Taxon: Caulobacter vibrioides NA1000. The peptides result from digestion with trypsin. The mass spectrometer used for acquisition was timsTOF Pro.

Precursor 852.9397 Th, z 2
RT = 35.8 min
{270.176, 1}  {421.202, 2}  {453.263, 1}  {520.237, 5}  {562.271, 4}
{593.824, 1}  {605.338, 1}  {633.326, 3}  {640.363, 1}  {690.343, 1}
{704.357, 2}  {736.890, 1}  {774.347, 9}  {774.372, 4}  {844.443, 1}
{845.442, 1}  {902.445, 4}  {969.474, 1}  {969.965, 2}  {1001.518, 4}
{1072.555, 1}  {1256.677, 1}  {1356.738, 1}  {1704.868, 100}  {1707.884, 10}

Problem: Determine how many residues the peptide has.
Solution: 15 residues long.

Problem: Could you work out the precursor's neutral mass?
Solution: The m/z less the proton mass (1.00728), all multiplied by 2, is 1703.865 Da.

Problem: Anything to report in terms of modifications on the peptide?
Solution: No modification to report.

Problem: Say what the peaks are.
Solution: {"562.271": "y4", "774.347": "y6", "902.445": "y7", "1001.518": "y8", "1072.555": "y9", "1256.677": "y11", "520.237": "b5", "633.326": "b6", "704.357": "b7", "1704.868": "p"}

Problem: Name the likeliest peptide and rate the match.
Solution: AYDVALAVKPDWSNR (prob. 0.99)

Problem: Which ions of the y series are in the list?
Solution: y4, y6, y7, y8, y9 and y11.

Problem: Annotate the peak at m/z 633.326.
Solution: Peak m/z 633.326 -> b6: the first 6 residues (AYDVAL), charge 1+.

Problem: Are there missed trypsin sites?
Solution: None present.